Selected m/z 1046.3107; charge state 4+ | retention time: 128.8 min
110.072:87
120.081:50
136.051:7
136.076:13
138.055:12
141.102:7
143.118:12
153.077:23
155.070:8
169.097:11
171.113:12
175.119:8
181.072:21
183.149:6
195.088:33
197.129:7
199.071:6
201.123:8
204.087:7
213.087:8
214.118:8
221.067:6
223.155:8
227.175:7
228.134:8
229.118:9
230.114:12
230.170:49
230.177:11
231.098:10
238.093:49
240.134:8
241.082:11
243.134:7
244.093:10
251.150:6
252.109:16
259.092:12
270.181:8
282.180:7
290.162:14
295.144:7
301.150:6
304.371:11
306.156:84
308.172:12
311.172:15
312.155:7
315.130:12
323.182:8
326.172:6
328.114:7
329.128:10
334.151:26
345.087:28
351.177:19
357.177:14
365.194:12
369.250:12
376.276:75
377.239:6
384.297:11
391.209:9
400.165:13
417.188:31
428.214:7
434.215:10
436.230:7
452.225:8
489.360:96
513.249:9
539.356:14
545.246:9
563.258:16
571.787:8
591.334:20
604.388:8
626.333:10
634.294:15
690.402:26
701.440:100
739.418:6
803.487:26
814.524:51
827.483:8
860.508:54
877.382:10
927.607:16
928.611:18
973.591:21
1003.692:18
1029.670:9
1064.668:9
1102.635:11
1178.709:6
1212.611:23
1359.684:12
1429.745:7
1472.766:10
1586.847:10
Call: [+229.1629]-FVDVLGLEEESLGSVPAPAC[+57.0215]ALLLLFPLTAQHENFR (90%)
PTMs: a TMT 6/10/11-plex tag on the N-terminus and carbamidomethylation on C20
Calculated monoisotopic mass: 4181.2074 Da
Bonds covered: 13 of 35
Protein's organism: Homo sapiens
Measured neutral mass: 4181.214 Da
Assigned peaks: {"H immonium": 110.072, "F immonium": 120.081, "y1": 175.119, "tag ion": 230.170, "int APA": 240.134, "int VLG": 270.181, "y7^3": 301.150, "int PAC[+57.0215]": 329.128, "b1": 377.239, "int APAC[+57.0215]": 400.165, "y3": 436.230, "int PAC[+57.0215]AL": 513.249, "b3": 591.334, "int PAC[+57.0215]ALL": 626.333, "b4": 690.402, "b5": 803.487, "b6": 860.508, "b7": 973.591, "b8": 1102.635, "y10": 1212.611, "y11": 1359.684, "b11-18": 1429.745, "y12": 1472.766}

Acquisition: The sample was taken from Homo sapiens. For digestion, trypsin was used. Acquisition details: instrument Q Exactive HF, fragmentation HCD.